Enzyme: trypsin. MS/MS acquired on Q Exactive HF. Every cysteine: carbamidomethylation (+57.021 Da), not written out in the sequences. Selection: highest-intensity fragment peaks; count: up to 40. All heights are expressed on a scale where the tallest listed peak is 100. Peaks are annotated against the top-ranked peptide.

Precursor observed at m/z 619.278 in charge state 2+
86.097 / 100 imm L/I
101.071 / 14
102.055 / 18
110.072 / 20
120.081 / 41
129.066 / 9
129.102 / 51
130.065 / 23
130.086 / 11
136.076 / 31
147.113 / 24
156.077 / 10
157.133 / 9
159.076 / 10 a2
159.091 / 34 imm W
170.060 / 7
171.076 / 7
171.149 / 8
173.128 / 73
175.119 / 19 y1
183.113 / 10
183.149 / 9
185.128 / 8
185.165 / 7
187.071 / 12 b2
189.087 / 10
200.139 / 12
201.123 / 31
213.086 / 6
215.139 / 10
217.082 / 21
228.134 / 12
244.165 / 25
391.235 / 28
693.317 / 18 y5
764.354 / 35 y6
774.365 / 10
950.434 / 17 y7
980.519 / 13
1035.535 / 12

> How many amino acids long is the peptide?
The peptide has 10 residues.

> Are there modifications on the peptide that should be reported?
No modification to report.

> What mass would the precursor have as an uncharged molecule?
A neutral mass of 1236.541 Da follows from (m/z − 1.00728) × 2.

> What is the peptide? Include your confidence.
#1 DATWACNLMR	99%

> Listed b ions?
b2.

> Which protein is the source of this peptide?
AB hydrolase-1 domain-containing protein (100119762, A0A7M7HCX3), residues 117 to 126.

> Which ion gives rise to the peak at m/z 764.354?
m/z 764.354 is identified as y6, representing the last 6 residues (ACNLMR), charge 1+.